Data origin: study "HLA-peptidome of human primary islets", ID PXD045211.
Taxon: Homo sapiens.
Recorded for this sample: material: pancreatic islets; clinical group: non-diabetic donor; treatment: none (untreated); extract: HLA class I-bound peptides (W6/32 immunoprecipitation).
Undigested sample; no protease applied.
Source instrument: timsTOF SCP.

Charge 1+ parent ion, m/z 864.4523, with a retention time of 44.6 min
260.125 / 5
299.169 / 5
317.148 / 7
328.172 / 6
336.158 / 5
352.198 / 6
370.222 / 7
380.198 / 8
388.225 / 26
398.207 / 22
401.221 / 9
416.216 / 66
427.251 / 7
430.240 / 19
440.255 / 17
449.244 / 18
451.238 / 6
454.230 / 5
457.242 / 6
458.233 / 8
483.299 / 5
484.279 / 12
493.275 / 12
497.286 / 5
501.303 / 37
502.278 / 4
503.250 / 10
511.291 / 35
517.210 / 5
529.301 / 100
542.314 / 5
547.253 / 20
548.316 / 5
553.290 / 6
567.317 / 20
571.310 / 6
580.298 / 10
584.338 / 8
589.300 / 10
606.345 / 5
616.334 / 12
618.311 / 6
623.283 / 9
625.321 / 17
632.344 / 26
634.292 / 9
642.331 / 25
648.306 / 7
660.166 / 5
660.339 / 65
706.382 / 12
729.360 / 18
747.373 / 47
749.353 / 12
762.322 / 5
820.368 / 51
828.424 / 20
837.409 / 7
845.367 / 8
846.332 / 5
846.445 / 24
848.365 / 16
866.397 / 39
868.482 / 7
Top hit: ASTGVIMSV 99%
PTMs: none; Elemental formula: C36H65N9O13S; Precursor mass error: +3.2 ppm; Intensity explained: 54%; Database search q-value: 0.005; Protein: Short-chain specific acyl-CoA dehydrogenase, mitochondrial (ACADS, P16219); Organism: Homo sapiens; Measured neutral mass: 863.445 Da; Residues whose order the peaks leave open: A1-S2
Peak assignments:
336.158,y3
449.244,y4
548.316,y5
706.382,y7
260.125,b3
317.148,b4
416.216,b5
529.301,b6
660.339,b7
747.373,b8
398.207,b5-H2O
511.291,b6-H2O
642.331,b7-H2O
729.360,b8-H2O
388.225,a5
501.303,a6
632.344,a7
846.445,precursor-H2O
401.221,internal GVIM